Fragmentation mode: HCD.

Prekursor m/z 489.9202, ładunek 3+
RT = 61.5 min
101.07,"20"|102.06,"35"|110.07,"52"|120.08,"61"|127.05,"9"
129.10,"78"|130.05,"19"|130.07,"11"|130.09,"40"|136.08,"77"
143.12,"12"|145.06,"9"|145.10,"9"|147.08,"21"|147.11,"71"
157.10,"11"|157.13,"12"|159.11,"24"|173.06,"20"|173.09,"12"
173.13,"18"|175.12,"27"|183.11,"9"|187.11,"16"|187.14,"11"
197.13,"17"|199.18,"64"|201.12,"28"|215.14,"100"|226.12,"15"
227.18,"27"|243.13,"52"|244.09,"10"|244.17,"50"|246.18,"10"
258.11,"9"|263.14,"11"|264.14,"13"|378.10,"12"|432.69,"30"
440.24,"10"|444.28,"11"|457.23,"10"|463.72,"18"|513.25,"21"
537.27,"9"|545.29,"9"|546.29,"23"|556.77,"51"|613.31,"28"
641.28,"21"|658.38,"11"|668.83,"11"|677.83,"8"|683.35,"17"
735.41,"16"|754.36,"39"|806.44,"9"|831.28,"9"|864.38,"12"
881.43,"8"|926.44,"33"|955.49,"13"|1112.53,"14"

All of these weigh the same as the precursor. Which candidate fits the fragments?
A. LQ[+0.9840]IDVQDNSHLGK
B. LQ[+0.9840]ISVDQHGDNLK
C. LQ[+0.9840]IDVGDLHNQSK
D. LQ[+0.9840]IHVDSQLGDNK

B. How many b and y ions match? 7 for A, 11 for B, 6 for C and 7 for D.

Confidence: 0.99
Assigned peaks:
101.07: Imm-Q
110.07: Imm-H
129.10: y1-18
130.09: y1-17
147.11: y1
215.14: a2
243.13: b2
463.72: y8^2
513.25: y9^2
546.29: y5
556.77: y10^2
613.31: y11^2
668.83: y12-18^2
677.83: y12^2
683.35: y6
926.44: y8
1112.53: y10